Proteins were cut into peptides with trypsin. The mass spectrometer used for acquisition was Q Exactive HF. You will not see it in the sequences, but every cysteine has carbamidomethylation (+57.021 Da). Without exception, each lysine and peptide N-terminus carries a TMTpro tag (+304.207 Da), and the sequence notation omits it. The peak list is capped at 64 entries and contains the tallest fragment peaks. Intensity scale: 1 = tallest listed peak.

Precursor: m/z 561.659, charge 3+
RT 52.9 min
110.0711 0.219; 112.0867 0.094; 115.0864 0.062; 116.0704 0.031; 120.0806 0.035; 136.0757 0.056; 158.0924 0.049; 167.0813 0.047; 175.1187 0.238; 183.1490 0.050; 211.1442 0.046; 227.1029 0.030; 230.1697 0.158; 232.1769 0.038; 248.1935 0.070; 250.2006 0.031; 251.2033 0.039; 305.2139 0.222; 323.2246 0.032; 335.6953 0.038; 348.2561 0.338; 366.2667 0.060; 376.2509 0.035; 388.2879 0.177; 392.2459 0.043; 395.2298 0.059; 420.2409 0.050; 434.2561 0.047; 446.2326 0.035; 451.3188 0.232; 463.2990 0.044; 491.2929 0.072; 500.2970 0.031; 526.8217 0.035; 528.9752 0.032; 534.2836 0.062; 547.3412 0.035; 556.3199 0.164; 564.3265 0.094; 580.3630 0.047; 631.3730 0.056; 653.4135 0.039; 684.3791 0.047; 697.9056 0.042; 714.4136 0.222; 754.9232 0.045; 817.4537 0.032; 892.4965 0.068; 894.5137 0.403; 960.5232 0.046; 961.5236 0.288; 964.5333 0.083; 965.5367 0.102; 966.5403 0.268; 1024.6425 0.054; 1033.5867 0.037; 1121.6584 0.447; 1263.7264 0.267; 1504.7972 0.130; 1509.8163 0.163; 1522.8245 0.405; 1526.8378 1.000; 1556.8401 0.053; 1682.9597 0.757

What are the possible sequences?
{"DNVRPLQPLGNR": "99%"}

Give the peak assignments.
112.09 = immonium R-NH3, 158.09 = y1-NH3+, 175.12 = y1+, 305.21 = cleaved tag, 392.25 = a1+, 395.23 = b4++, 420.24 = b1+, 491.29 = b6-H2O++, 500.30 = b6++, 534.28 = b2+, 556.32 = y5+, 564.33 = b7++, 684.38 = y6+, 697.91 = b10++, 754.92 = b11++, 894.51 = y8+, 1033.59 = y9-NH3+, 1263.73 = y11+, 1682.96 = precursor+